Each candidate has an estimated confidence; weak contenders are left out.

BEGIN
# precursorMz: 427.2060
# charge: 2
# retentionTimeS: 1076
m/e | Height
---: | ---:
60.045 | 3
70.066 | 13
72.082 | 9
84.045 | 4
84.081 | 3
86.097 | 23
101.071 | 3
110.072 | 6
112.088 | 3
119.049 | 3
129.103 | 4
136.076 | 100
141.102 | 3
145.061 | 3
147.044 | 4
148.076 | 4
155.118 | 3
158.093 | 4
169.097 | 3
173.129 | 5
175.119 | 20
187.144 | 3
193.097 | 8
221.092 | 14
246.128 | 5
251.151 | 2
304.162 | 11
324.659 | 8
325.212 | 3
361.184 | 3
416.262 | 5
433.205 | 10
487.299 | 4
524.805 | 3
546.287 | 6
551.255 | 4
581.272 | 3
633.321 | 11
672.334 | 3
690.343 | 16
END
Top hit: YGSLEER
Confidence in the match: very strong
Modifications: none
Chemical formula: C36H56N10O14
Calculated monoisotopic mass: 852.3977 Da
Precursor mass error: -0.4 ppm
Share of listed intensity explained: 69%
Bond coverage: 6 of 6
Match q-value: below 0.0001
Protein match: ABC transporter ATP-binding protein (FRAAL4544, Q0RH47)
Position in protein: 120-126
Protein's organism: Frankia alni
Observed mass: 852.397 Da
Residues the ladder does not order: none
Explained peaks:
175.119  y1
304.162  y2
433.205  y3
546.287  y4
633.321  y5
690.343  y6
221.092  b2
158.093  y1-NH3
672.334  y6-H2O
193.097  a2
145.061  internal GS
60.045  imm. S
84.045  imm. E-H2O
86.097  imm. L/I
112.088  imm. R-NH3
136.076  imm. Y

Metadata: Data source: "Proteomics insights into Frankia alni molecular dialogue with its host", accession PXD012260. Derived from Frankia alni ACN14a. Conditions of this sample: strain: ACN14a. Digestion was done with trypsin. Analysis was carried out on Q Exactive.